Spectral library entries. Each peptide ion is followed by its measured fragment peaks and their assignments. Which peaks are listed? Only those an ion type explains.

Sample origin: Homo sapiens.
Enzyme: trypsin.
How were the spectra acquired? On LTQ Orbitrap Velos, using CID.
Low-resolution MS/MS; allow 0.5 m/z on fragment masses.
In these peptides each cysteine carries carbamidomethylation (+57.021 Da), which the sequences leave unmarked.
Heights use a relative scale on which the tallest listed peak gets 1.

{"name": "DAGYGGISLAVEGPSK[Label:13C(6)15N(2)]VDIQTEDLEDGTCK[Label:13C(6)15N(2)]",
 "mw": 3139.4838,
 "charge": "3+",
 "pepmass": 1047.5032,
 "mz": [1119.01, 1004.58, 1367.87, 1254.19, 1154.26, 945.32, 1175.49, 1210.64, 983.43, 946.40, 1303.44, 1069.33, 1531.63, 1311.08, 588.26, 1176.57, 975.88, 1201.76, 1074.44, 1301.71, 1203.76, 830.49, 717.19, 473.10],
 "y": [1.00, 0.78, 0.72, 0.66, 0.53, 0.41, 0.27, 0.24, 0.23, 0.22, 0.21, 0.20, 0.20, 0.18, 0.16, 0.16, 0.16, 0.16, 0.13, 0.13, 0.13, 0.13, 0.12, 0.12],
 "ion": ["y_20^2", "y_18^2 or b_11", "y_26^2", "y_23^2", "y_21^2", "y_8", "y_10", "y_22^2", "b_20^2", "y_8 M+1", "y_11", "y_19^2", "y_13", "y_24^2", "y_5", "y_10 M+1", "y_17^2", "y_22-H2O^2", "y_9", "y_24-H2O^2", "b_24-H2O^2", "y_7", "y_6", "y_4"]}
Estimated confidence: 99%

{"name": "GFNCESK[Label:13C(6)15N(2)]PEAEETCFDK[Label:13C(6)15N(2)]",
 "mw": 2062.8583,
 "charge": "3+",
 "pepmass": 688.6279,
 "mz": [930.52, 793.50, 728.92, 617.33, 620.62, 873.19, 1233.48, 807.39, 608.35, 936.40, 808.35, 1234.40, 1007.33, 577.25],
 "y": [1.00, 0.73, 0.56, 0.49, 0.47, 0.47, 0.31, 0.28, 0.19, 0.19, 0.16, 0.14, 0.14, 0.13],
 "ion": ["y_15^2", "y_13^2", "y_12^2", "y_10^2", "y_15^3 or b_11-H2O^2", "y_14^2", "y_10", "y_6", "b_5 or y_10-H2O^2", "y_7", "y_6 M+1", "y_10 M+1", "y_8", "y_4"]}
Estimated confidence: 99%

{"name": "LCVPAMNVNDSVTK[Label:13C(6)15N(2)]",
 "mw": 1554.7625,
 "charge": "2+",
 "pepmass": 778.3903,
 "mz": [1183.51, 1184.51, 641.93, 999.62, 592.39, 1282.50, 884.36, 373.25, 274.13, 1015.43, 671.31, 1000.54, 1016.47],
 "y": [1.00, 0.61, 0.29, 0.23, 0.19, 0.12, 0.12, 0.10, 0.08, 0.08, 0.05, 0.05, 0.05],
 "ion": ["y_11", "y_11 M+1", "y_12^2", "b_9", "y_11^2", "y_12 or b_12-H2O", "y_8", "b_3", "b_2", "y_9", "y_6", "b_9 M+1", "y_9 M+1"]}
Estimated confidence: 99%